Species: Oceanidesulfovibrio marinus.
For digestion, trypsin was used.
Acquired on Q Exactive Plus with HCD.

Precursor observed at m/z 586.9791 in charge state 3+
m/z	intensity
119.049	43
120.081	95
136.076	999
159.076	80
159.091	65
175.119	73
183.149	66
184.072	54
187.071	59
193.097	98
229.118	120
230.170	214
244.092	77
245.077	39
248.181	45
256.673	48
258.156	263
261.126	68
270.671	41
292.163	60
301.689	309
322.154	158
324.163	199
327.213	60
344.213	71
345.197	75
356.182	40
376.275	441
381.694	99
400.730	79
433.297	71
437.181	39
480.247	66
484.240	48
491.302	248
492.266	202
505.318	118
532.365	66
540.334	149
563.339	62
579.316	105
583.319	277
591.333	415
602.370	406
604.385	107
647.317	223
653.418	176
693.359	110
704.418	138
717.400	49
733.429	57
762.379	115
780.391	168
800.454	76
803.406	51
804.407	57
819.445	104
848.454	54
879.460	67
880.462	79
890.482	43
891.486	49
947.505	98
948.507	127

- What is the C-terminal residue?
  Lysine, written K.

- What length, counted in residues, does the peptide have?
  A total of 11 residues.

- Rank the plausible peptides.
  1. (tmt)-CFVNSVYDPEK(tmt) (99%)

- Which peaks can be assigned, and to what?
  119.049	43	none
120.081	95	imm(F)
136.076	999	imm(Y)
159.076	80	none
159.091	65	none
175.119	73	none
183.149	66	none
184.072	54	none
187.071	59	none
193.097	98	none
229.118	120	none
230.170	214	whole tag
244.092	77	none
245.077	39	none
248.181	45	none
256.673	48	none
258.156	263	none
261.126	68	none
270.671	41	none
292.163	60	none
301.689	309	y_3^2+
322.154	158	none
324.163	199	none
327.213	60	none
344.213	71	none
345.197	75	none
356.182	40	none
376.275	441	y_1
381.694	99	none
400.730	79	none
433.297	71	none
437.181	39	none
480.247	66	b_2
484.240	48	none
491.302	248	none
492.266	202	none
505.318	118	y_2
532.365	66	none
540.334	149	none
563.339	62	none
579.316	105	b_3
583.319	277	none
591.333	415	none
602.370	406	y_3
604.385	107	none
647.317	223	none
653.418	176	none
693.359	110	b_4
704.418	138	none
717.400	49	y_4
733.429	57	none
762.379	115	b_5-H2O
780.391	168	b_5
800.454	76	none
803.406	51	none
804.407	57	none
819.445	104	none
848.454	54	none
879.460	67	b_6
880.462	79	y_5
890.482	43	none
891.486	49	none
947.505	98	none
948.507	127	none